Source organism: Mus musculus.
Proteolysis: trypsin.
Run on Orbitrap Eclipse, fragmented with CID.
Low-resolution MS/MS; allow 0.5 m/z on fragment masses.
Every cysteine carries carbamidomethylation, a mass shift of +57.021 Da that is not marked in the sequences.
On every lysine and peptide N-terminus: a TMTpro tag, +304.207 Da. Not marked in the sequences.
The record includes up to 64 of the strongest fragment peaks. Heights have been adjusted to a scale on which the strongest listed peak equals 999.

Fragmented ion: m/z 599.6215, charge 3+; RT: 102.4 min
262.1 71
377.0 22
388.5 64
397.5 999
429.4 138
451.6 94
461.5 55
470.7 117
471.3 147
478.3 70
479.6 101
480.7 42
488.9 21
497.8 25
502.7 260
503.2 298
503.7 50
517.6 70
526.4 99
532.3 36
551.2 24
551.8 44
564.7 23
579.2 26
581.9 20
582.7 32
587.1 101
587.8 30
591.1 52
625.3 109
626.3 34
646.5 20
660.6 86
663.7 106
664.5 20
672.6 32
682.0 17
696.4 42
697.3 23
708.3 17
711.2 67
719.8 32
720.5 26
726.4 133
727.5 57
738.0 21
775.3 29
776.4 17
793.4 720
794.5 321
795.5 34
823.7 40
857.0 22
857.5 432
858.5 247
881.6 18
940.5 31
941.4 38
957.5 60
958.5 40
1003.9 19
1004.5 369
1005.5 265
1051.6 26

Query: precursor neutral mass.
1795.843 Da, i.e. (m/z − 1.00728) × 3.

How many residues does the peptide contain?
12 amino acid residues.

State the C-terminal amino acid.
R (arginine).

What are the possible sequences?
YEEMFPAFTDSR
Posterior probability: 99%
Also possible: nothing close

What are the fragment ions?
  478.3 y4
  625.3 y5 +F
  696.4 y6 +A
  793.4 y7 +P
  397.5 y7++
  940.5 y8 +F
  470.7 y8++
  726.4 b3 +YEE
  857.5 b4 +M
  429.4 b4++
  1004.5 b5 +F
  587.1 b7++ +PA
  660.6 b8++ +F
  626.3 y5 isotope
  697.3 y6 isotope
  727.5 b3 isotope
  794.5 y7 isotope
  858.5 b4 isotope
  1005.5 b5 isotope